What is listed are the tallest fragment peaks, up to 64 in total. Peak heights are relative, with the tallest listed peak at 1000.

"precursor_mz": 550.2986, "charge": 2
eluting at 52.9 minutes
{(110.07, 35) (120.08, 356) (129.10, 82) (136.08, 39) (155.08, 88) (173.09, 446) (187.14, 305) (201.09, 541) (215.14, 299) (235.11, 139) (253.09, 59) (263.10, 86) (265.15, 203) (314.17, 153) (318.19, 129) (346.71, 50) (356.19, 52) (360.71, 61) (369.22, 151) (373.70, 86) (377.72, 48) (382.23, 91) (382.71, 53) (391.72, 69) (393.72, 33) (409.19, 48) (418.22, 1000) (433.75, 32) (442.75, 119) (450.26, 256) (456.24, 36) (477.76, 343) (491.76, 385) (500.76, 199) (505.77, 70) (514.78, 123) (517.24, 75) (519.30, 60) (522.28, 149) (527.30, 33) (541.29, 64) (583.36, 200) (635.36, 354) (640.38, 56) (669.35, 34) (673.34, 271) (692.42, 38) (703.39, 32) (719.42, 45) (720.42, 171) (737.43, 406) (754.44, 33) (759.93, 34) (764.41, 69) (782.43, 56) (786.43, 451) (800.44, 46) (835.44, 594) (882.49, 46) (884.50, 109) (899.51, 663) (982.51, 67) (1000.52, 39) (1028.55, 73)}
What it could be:
1) AELLRHDFV (prob. 0.99)
Mods: none | Elemental formula: C50H78N14O14 | Calculated mass: 1098.5822 Da | Mass error: +0.4 ppm | Bonds covered: 8 of 8 | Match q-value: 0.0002 | Source protein: Serine/threonine-protein kinase TAO3 (TAOK3, Q9H2K8) | Taxon: Homo sapiens | Observed mass: 1098.583 Da
Fragment ions: imm(H) at 110.07, imm(F) at 120.08, a2 at 173.09, b2 at 201.09, internal-DF-CO at 235.11, internal-HD at 253.09, internal-DF at 263.10, y2 at 265.15, b3 at 314.17, b6^2 at 360.71, y6^2 at 393.72, internal-RHD at 409.19, b7^2 at 418.22, y7^2 at 450.26, b8^2 at 491.76, y8-H2O^2 at 505.77, y8^2 at 514.78, y4 at 517.24, internal-LRHD at 522.28, precursor-H2O^2 at 541.29, b5 at 583.36, y5 at 673.34, a6 at 692.42, b6-NH3 at 703.39, b6 at 720.42, y6 at 786.43, b7 at 835.44, y7-NH3 at 882.49, y7 at 899.51, b8 at 982.51, y8 at 1028.55
Apparently also in the isolation window: TLFPGKVHSL/2 at m/z 549.82, with b2 at 215.14, y3 at 356.19, y6 at 640.38, y7 at 737.43, y8 at 884.50

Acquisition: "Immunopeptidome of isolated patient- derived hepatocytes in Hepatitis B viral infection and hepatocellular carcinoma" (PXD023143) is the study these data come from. The sample material stems from Homo sapiens. The study maps HLA class I peptides presented by primary hepatocytes isolated from liver tissue of patients with HBV infection and/or hepatocellular carcinoma, to find HBV-derived and tumour-associated antigen peptides for immunotherapy. Hepatocytes from tumour-free and tumour tissues were isolated without perfusion, HLA-I complexes were immunoprecipitated, and the eluted peptides were identified by LC-MS/MS. Conditions of this sample: extract: HLA-I bound peptides (immunoprecipitation). Digestion protocol: none (no protease). The measurements used Orbitrap Fusion Lumos as the mass spectrometer and HCD for fragmentation.